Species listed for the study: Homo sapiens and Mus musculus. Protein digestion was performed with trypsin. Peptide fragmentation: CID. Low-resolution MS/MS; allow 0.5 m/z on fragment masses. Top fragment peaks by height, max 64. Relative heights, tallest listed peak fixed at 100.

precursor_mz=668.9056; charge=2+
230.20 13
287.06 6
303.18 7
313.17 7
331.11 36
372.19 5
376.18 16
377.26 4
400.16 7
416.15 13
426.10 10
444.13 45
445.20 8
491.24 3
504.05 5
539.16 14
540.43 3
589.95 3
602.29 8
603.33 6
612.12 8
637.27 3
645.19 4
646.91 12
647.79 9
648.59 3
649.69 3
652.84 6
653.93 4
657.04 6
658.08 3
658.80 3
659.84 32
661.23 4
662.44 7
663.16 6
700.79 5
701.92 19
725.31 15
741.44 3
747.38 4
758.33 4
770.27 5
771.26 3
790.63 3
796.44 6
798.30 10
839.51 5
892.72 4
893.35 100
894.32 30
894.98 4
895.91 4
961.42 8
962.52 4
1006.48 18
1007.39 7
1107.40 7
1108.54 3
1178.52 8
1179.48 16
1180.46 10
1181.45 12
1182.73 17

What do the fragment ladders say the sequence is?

The precursor m/z of 668.9056 at charge 2+ translates to a neutral mass of 1335.797 Da.

In the y series, reading runs from the C-terminus and begins at water plus a proton (19.018):
y1 376.18: +357.16 = K(+229.16)
y2 539.16: +162.98 = Y
y3 725.31: +186.15 = W
y4 796.44: +71.13 = A
y5 893.35: +96.91 = P
y6 1006.48: +113.13 = L/I
Spacing between the final y ion and MH+: 330.32 = T with the terminal +229.16

From the N-terminus, the b series, with one proton (1.007) as its origin:
b1 331.11: +330.10 = T with the terminal +229.16
b2 444.13: +113.02 = L/I
b4 612.12: +167.99 = a gap that fits A + P (order open)
b5 798.30: +186.18 = W
b6 961.42: +163.12 = Y
Interval from the last b ion to the full peptide (MH+ less H2O): 357.37 = K(+229.16)

The peptide matched here is (+229.16)-TLPAWYK(+229.16); its mass is calculated as 1335.796 Da. Note that the steps do not separate L from I.

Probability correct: 0.99
Fragment matches:
303.18 a1
331.11 b1
376.18 y1
377.26 y1 isotope
416.15 a2
426.10 b2-H2O
444.13 b2
445.20 b2 isotope
539.16 y2
612.12 b4
659.84 p-H2O++
725.31 y3
796.44 y4
798.30 b5
893.35 y5
894.32 y5 isotope
961.42 b6
962.52 b6 isotope
1006.48 y6
1007.39 y6 isotope